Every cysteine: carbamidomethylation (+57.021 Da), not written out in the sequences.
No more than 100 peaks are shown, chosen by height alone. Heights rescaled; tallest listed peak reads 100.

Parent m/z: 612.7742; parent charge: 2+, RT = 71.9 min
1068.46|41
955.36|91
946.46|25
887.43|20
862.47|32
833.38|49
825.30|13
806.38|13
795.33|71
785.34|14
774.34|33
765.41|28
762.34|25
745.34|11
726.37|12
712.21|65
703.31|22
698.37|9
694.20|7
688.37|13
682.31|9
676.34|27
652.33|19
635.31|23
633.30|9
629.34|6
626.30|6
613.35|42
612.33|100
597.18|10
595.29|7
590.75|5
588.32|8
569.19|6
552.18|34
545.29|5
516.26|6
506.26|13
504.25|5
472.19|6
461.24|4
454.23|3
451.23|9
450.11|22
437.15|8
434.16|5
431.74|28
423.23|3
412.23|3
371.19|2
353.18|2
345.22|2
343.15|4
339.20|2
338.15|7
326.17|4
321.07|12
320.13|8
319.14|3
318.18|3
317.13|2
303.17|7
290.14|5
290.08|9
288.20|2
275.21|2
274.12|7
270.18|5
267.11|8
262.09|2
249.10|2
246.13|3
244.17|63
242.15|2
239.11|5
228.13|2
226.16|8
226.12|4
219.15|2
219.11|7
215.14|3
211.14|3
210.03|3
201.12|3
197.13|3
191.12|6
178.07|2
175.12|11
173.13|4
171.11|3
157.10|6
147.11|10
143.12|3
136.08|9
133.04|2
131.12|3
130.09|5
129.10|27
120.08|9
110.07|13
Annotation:
147.11 y1
244.17 y2
506.26 y4
635.31 y5
795.33 y6
955.36 y7
1068.46 y8
157.10 b2
270.18 b3
130.09 y1-NH3
226.16 y2-H2O
129.10 a2
434.16 internal LCC
437.15 internal CEF
450.11 internal CCE
552.18 internal CEFD
597.18 internal CCEF
120.08 imm. F
133.04 imm. C(cam)
Putative peptide: GVLCCEFDPK (confidence 99%)
Modifications: only the fixed ones
Mass error: +1.9 ppm
Share of listed intensity explained: 34%
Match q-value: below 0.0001
Order not fixed by the main ion series: G1-V2, F7-D8

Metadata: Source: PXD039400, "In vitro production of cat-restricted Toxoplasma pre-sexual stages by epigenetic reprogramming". The study's record names Homo sapiens and Toxoplasma gondii RH. Sample conditions: strain: RH AP2XII-1 mAID / AP2XI-2 mAID; material: infected human foreskin fibroblast cells; genotype: AP2XII-1 and AP2XI-2 conditional double knockdown (auxin-inducible degron); treatment: indole-3-acetic acid (AP2 depletion); time: 48 h; medium: DMEM with 10% fetal bovine serum. The enzyme used for digestion was trypsin. Mass spectrometer used: Q Exactive HF.